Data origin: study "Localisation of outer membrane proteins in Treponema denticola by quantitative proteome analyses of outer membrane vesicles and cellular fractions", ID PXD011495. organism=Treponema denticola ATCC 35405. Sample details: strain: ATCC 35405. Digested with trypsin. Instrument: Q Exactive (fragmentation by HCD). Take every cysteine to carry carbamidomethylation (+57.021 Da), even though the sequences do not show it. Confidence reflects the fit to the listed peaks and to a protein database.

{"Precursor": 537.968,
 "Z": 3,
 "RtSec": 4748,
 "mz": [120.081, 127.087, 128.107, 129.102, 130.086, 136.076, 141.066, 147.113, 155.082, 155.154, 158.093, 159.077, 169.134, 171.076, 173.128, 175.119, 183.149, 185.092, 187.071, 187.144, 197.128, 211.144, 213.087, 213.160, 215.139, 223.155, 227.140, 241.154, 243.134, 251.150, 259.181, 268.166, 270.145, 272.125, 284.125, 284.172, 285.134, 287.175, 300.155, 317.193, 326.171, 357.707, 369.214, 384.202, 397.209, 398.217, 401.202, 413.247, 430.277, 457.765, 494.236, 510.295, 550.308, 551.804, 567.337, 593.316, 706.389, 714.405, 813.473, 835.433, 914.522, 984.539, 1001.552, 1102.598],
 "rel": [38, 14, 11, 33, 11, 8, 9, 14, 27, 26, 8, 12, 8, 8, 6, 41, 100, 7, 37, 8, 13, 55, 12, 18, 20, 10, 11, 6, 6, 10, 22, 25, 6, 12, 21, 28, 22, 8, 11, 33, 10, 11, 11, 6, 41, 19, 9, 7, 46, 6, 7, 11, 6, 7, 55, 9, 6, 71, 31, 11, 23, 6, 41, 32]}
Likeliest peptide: [+26.0157]-IAGELTSTVFHIAAR
Probability correct: 0.90
Also possible: none
Share of listed intensity explained: 72%
Bonds covered: 12 of 14
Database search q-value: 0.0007
Species: Treponema denticola
Measured neutral mass: 1610.882 Da
Order taken from the database: I1-A2
Peak annotations: 120.08 immonium F, 158.09 y1-NH3, 159.08 int(GE-CO), 175.12 y1, 183.15 a2, 187.07 int(GE), 187.14 int(LT-CO), 197.13 int(LT-H2O), 211.14 b2, 215.14 int(LT), 223.16 int(HI-CO), 243.13 int(EL), 251.15 int(HI), 268.17 b3, 284.17 y5^2+, 285.13 int(FH), 300.16 int(GEL), 317.19 y3, 357.71 y6^2+, 369.21 a4, 384.20 int(VFH), 397.21 b4, 398.22 int(FHI), 401.20 int(GELT), 413.25 y4-NH3, 430.28 y4, 457.77 y8^2+, 510.30 b5, 550.31 y5-NH3, 551.80 y10^2+, 567.34 y5, 714.41 y6, 813.47 y7, 914.52 y8, 1001.55 y9, 1102.60 y10